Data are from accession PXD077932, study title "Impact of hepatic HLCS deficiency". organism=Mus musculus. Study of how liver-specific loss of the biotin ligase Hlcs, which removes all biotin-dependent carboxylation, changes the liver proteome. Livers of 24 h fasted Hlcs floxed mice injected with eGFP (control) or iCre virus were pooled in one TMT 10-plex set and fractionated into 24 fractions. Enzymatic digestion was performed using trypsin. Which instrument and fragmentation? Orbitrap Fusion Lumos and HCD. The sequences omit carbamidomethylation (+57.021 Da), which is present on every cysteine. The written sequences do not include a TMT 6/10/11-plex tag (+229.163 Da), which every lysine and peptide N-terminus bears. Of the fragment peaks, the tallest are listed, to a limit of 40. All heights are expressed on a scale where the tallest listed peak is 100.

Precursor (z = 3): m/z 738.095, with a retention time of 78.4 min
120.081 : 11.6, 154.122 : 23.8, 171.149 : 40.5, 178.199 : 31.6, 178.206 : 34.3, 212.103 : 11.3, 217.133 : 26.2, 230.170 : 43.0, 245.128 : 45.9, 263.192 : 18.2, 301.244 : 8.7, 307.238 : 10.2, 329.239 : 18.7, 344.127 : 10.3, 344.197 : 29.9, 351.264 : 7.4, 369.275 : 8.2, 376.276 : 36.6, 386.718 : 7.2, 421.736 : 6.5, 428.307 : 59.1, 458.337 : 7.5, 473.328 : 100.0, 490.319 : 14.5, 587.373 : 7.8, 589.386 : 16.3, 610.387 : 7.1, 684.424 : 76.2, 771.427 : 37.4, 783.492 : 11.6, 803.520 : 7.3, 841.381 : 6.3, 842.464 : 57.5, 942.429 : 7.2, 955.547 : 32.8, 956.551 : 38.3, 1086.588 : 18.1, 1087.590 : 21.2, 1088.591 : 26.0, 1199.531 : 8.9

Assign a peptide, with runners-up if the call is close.
VVPMDALMPFVVPNPK
Certainty: very strong

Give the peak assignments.
120.081 [immonium F], 212.103 [internal PN], 217.133 [internal PF-CO], 230.170 [tag ion], 245.128 [internal PF], 301.244 [a1], 329.239 [b1], 344.127 [internal PMD], 344.197 [internal PFV], 376.276 [y1], 428.307 [b2], 473.328 [y2], 587.373 [y3], 684.424 [y4], 771.427 [b5], 783.492 [y5], 842.464 [b6], 955.547 [b7], 956.551 [b7 isotope], 1086.588 [b8], 1087.590 [b8 isotope], 1088.591 [b8 2nd isotope]

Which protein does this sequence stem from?
Fumarylacetoacetase (Fah, P35505), residues 263 to 278.

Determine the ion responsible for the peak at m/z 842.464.
The signal at m/z 842.464 is annotated b6: the first 6 residues (VVPMDA), charge 1+.